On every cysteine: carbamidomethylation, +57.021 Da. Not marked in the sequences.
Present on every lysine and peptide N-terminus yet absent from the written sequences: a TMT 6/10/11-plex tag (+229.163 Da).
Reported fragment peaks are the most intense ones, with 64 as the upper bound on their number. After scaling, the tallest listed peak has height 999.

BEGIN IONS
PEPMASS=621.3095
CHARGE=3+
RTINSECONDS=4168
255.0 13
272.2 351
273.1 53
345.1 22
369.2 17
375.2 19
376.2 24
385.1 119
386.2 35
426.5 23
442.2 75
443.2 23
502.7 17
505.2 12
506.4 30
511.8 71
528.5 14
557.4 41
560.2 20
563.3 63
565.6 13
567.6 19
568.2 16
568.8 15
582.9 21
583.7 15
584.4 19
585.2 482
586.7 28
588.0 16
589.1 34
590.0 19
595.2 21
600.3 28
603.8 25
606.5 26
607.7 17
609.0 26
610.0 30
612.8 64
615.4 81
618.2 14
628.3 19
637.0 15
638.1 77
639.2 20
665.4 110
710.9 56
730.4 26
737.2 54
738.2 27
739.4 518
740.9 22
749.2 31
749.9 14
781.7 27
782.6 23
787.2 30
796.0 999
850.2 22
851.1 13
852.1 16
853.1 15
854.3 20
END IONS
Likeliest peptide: DPPVVDCTCFGLPR (prob. 99%)
Modified residues: only the fixed ones
Theoretical neutral mass: 1860.9065 Da
Mass error: +0.1 ppm
Share of listed intensity explained: 58%
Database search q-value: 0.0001
Species: Mus musculus
Observed mass: 1860.907 Da
Fragment matches:
272.2  y2
385.1  y3
589.1  y5
749.2  y6
850.2  y7
563.3  y9++
612.8  y10++
345.1  b1
737.2  b5
739.4  b11++
796.0  b12++
615.4  precursor-H2O+++
386.2  y3 M+1
738.2  b5 M+1
851.1  y7 M+1

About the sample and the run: The sample derives from Mus musculus. Protease for the digest: trypsin. Ion dissociation was performed by CID. The fragment scans are low resolution (about ±0.5 m/z).